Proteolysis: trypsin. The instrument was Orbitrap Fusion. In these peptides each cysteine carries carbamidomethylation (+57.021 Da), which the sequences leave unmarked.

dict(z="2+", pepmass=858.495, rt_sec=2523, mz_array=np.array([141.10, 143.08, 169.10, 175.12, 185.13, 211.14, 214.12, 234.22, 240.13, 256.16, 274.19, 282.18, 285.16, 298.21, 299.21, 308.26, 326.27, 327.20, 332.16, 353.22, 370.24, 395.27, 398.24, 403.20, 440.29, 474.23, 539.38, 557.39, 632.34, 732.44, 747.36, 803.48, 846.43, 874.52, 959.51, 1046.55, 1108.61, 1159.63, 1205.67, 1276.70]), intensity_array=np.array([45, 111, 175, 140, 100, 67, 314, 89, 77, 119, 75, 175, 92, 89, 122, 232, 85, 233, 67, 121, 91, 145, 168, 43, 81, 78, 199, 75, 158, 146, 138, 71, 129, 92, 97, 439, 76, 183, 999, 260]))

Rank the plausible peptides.
- AAALLAPAYAAPALLYR, almost certain

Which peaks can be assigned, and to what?
141.10: internal AP-CO | 143.08: b2+ | 169.10: internal AP | 175.12: y1+ | 185.13: internal AL | 214.12: b3+ | 240.13: internal APA | 256.16: internal AAL | 282.18: internal LAP | 298.21: internal ALL | 299.21: a4+ | 327.20: b4+ | 332.16: internal PAY | 353.22: internal LAPA | 395.27: internal LLAP | 403.20: internal APAY | 440.29: b5+ | 474.23: internal PAYAA | 732.44: y6+ | 803.48: y7+ | 874.52: y8+ | 1108.61: y10+ | 1205.67: y11+ | 1276.70: y12+

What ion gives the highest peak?
It is y11+ at m/z 1205.67: the last 11 residues (PAYAAPALLYR), charge 1+.

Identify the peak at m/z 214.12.
The ion at m/z 214.12 is b3+, corresponding to the first 3 residues (AAA), charge 1+.